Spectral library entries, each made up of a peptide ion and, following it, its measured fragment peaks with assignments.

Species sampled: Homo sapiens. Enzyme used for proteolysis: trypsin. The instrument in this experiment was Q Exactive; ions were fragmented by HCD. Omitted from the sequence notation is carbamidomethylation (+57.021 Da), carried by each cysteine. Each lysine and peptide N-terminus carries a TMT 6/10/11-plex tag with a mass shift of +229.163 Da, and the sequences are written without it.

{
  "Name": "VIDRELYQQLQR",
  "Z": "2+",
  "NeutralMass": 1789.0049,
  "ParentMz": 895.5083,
  "mz": [136.075, 138.055, 175.119, 230.170, 248.180, 269.124, 301.243, 329.238, 506.271, 557.349, 608.822, 617.336, 619.269, 673.885, 687.883, 713.447, 730.424, 744.422, 804.351, 808.441, 817.453, 825.466, 835.443, 865.492, 874.495, 877.988, 878.483, 886.501, 886.993, 938.548, 948.523, 1077.563, 1101.616, 1216.641, 1331.665, 1587.901, 1614.855, 1615.887, 1616.877, 1633.912],
  "intensity": [14, 14, 45, 52, 34, 5, 24, 31, 20, 31, 7, 46, 6, 5, 25, 6, 5, 6, 17, 14, 7, 16, 6, 27, 11, 6, 13, 25, 100, 6, 12, 16, 6, 18, 5, 10, 6, 21, 24, 5],
  "assignment": ["Y immonium", "", "y1", "cleaved tag", "", "", "a1", "b1", "", "b3", "y9-17^2", "y9^2", "", "", "b9^2", "b4", "", "b10^2", "", "b11^2", "", "b5-17", "y6", "", "", "", "", "parent-18^2", "parent-17^2", "b6-17", "y7", "y8", "b7-17", "y9-17", "y10-17", "a11", "", "b11", "b11 13C", ""]
}
Certainty: 0.99

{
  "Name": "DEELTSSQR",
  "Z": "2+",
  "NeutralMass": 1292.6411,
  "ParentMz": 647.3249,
  "mz": [158.092, 175.119, 188.159, 216.097, 230.170, 248.180, 269.124, 273.212, 286.150, 304.161, 345.196, 376.275, 446.243, 460.215, 471.277, 474.239, 477.242, 575.287, 576.326, 578.288, 603.282, 625.816, 638.322, 688.371, 691.370, 716.366, 773.382, 799.403, 817.414, 820.413, 886.432, 904.447, 949.459, 973.467, 1064.484, 1092.494, 1118.496, 1119.503, 1135.532, 1136.524],
  "intensity": [19, 100, 9, 8, 76, 30, 9, 9, 17, 24, 42, 18, 21, 9, 10, 32, 11, 22, 9, 9, 89, 8, 25, 8, 28, 56, 8, 10, 40, 11, 7, 8, 79, 25, 11, 7, 9, 24, 20, 84],
  "assignment": ["y1-17", "y1", "", "int SQ", "cleaved tag", "", "", "", "y2-17", "", "b1", "", "a2", "y4-17", "", "b2", "y4", "a3", "", "y5", "b3", "", "parent-18^2", "a4", "y6", "b4", "", "b5-18", "b5", "y7", "b6-18", "b6", "y8", "b7-18", "", "", "", "", "", ""]
}
Certainty: 0.99

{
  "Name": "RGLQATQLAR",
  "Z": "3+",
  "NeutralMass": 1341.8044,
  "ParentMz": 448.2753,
  "mz": [158.092, 175.119, 193.640, 208.153, 229.129, 230.170, 235.170, 246.156, 248.180, 322.188, 328.724, 342.721, 359.240, 360.029, 362.026, 364.242, 369.246, 376.276, 378.240, 414.766, 419.759, 426.266, 428.763, 437.277, 470.269, 470.779, 478.795, 483.787, 487.298, 492.793, 503.266, 511.356, 539.351, 556.377, 588.347, 593.350, 594.850, 659.383, 667.409, 684.438],
  "intensity": [33, 96, 12, 19, 12, 52, 15, 20, 63, 15, 45, 19, 27, 12, 15, 17, 14, 16, 18, 16, 13, 48, 28, 27, 18, 16, 33, 16, 36, 100, 14, 26, 60, 29, 45, 15, 13, 46, 27, 14],
  "assignment": ["y1-17", "y1", "b1^2", "", "y2-17", "cleaved tag", "", "y2", "", "", "", "b4^2", "y3", "", "", "", "", "", "b5^2", "", "b6-18^2", "b2-17", "b6^2", "", "y4-17", "", "", "b7-18^2", "y4", "b7^2", "", "", "b3-17", "b3", "y5", "", "", "y6", "b4-17", "b4"]
}
Certainty: 0.99

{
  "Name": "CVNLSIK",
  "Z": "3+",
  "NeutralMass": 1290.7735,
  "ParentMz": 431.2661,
  "mz": [120.081, 132.066, 173.129, 175.119, 183.113, 185.636, 188.159, 201.123, 230.170, 231.141, 235.119, 248.181, 279.649, 344.976, 358.703, 362.206, 365.239, 372.244, 376.276, 390.201, 435.284, 441.266, 446.272, 461.274, 489.269, 489.360, 504.281, 531.335, 532.276, 532.336, 533.304, 575.317, 576.392, 603.312, 617.363, 645.361, 688.402, 716.396, 785.417, 803.430],
  "intensity": [11, 4, 11, 7, 4, 9, 4, 4, 45, 26, 4, 21, 11, 19, 4, 16, 27, 8, 100, 64, 9, 8, 5, 13, 40, 47, 5, 4, 22, 11, 9, 12, 35, 71, 5, 5, 6, 11, 8, 4],
  "assignment": ["", "", "int LS-28", "", "int LS-18", "", "", "int LS", "cleaved tag", "", "", "", "", "", "", "a1", "", "", "y1", "b1", "", "", "", "a2", "b2", "y2", "", "", "", "", "", "a3", "y3", "b3", "", "", "a4", "b4", "b5-18", "b5"]
}
Certainty: 0.99

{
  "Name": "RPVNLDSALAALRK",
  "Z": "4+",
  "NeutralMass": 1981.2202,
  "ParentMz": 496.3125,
  "mz": [120.081, 136.076, 175.119, 230.170, 248.180, 269.189, 277.702, 334.723, 344.249, 348.721, 369.244, 376.275, 391.266, 394.271, 450.814, 462.776, 486.332, 506.293, 515.350, 527.814, 529.848, 541.811, 542.327, 549.287, 565.366, 587.361, 598.353, 609.038, 609.372, 610.041, 628.433, 633.872, 643.903, 669.391, 679.408, 699.472, 700.925, 701.429, 770.509, 1082.614],
  "intensity": [13, 13, 14, 100, 40, 22, 11, 14, 11, 16, 42, 59, 18, 11, 14, 86, 15, 46, 25, 24, 63, 82, 63, 14, 31, 41, 46, 22, 27, 30, 18, 29, 16, 13, 31, 21, 15, 21, 12, 13],
  "assignment": ["", "", "", "cleaved tag", "", "", "", "", "", "b4^2", "", "y1", "", "y5^2", "y6^2", "b6^2", "y7^2", "b7^2", "y2-17", "", "y8^2", "b8^2", "", "", "b3-17", "y9^2", "b9^2", "", "", "", "y3-17", "b10^2", "y10^2", "b11^2", "b4-17", "y4-17", "y11^2", "y11^2 13C", "y5-17", "b8"]
}
Certainty: 0.99